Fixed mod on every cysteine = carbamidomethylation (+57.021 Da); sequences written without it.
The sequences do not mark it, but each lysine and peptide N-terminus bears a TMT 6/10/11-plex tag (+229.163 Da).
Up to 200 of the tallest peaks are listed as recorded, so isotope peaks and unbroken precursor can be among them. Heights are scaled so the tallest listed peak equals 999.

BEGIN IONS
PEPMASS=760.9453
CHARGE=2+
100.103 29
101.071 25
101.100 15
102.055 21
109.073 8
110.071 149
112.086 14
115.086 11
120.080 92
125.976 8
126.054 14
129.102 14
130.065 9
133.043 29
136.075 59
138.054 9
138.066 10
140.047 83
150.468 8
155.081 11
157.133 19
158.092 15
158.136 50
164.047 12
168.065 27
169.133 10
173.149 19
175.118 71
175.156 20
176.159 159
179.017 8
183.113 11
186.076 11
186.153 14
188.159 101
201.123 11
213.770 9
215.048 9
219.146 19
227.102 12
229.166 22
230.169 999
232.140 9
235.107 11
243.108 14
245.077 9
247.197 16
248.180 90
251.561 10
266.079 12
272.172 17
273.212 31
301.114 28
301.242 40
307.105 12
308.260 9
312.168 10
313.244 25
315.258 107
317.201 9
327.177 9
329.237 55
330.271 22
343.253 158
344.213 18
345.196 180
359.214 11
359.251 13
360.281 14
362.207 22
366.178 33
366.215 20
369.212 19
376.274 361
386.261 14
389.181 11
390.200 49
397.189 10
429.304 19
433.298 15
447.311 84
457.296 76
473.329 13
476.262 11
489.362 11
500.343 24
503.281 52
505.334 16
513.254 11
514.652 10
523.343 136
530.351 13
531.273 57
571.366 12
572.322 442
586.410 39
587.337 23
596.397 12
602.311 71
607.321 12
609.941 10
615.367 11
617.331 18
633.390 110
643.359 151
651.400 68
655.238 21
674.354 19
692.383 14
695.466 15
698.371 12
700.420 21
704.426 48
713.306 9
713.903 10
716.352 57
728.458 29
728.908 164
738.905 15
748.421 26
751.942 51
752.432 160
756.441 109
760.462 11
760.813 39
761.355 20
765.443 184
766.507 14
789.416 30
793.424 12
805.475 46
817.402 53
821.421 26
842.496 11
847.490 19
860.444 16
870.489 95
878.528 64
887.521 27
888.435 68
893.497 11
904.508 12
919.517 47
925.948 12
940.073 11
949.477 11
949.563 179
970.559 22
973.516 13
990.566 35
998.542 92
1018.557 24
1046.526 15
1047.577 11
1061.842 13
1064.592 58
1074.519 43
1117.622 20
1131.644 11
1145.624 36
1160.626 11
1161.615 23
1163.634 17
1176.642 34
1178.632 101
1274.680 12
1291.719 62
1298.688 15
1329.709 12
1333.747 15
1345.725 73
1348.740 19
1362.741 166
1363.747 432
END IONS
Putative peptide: LNDAINQFK
Chance of being right: 0.99
Modifications: only the fixed ones
Backbone bonds with an ion: 8 of 8
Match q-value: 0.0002
Neutral mass: 1519.876 Da
Order taken from the database: none
What each peak is: 376.27 (y1), 523.34 (y2), 651.40 (y3), 765.44 (y4), 878.53 (y5), 949.56 (y6), 1064.59 (y7), 1178.63 (y8), 343.25 (b1), 457.30 (b2), 572.32 (b3), 643.36 (b4), 756.44 (b5), 870.49 (b6), 998.54 (b7), 359.25 (y1-17), 505.33 (y2-18), 633.39 (y3-18), 748.42 (y4-17), 1160.63 (y8-18), 1161.62 (y8-17), 315.26 (a1), 429.30 (a2), 615.37 (a4), 842.50 (a6), 751.94 (precursor-18^2+), 752.43 (precursor-17^2+), 301.11 (internal-NDA), 101.07 (Imm-Q), 120.08 (Imm-F), 230.17 (tag ion)

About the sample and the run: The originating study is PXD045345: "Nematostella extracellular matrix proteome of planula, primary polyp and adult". Organism(s): Nematostella vectensis. Recorded for this sample: material: decellularized mesoglea (extracellular matrix). The digest was prepared with trypsin. Measurements were performed with Q Exactive as the instrument.